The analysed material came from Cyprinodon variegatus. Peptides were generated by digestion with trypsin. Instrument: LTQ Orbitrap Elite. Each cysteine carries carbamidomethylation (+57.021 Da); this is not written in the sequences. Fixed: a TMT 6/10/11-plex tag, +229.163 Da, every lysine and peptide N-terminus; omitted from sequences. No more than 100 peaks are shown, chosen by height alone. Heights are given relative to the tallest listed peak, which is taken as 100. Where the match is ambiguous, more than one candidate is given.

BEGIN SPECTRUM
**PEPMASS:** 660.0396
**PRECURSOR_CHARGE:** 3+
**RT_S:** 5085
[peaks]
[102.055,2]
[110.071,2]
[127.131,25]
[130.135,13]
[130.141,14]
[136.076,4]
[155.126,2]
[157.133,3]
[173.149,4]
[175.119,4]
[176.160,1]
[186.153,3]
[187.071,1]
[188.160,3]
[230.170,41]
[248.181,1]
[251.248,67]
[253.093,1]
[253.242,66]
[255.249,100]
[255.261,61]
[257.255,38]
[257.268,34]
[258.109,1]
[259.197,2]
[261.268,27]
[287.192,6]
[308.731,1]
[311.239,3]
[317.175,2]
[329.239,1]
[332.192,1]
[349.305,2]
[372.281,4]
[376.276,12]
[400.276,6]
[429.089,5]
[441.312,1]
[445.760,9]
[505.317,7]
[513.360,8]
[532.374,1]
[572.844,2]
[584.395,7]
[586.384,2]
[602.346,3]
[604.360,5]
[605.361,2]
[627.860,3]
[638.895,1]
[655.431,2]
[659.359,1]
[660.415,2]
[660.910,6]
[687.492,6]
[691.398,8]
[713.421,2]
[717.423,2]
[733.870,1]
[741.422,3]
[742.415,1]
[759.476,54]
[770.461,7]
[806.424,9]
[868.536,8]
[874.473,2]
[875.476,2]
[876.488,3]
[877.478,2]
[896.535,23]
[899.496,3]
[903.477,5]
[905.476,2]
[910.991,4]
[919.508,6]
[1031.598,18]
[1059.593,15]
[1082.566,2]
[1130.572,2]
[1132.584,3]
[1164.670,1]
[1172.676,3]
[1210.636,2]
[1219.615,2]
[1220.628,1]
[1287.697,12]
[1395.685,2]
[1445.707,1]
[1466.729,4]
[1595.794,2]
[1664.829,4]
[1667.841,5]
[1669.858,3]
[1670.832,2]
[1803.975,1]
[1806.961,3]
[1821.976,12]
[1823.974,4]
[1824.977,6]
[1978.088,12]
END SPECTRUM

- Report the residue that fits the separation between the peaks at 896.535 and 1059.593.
  Here the gap is 163.058, a match for tyrosine (Y) with its residue mass of 163.063.

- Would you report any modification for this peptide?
  None.

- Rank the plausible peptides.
  GKDHYIDWEK
Assignment confidence: confident, 99%

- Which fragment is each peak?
  y1 376.276; y2 505.317; y3 691.398; y4 806.424; y5 919.508; y6 1082.566; y7 1219.615; b1 287.192; b3 759.476; b4 896.535; b5 1059.593; b6 1172.676; b7 1287.697; a1 259.197; a4 868.536; a5 1031.598; prec 1978.088; imm E 102.055; imm H 110.071; imm Y 136.076; cleaved tag 230.170; reporter ion 127.131; reporter ion 130.135; reporter ion 130.141; y7 isotope 1220.628

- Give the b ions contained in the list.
  b1, b3, b4, b5, b6 and b7.

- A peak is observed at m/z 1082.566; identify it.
  m/z 1082.566 is labelled y6, which refers to the last 6 residues (YIDWEK), charge 1+.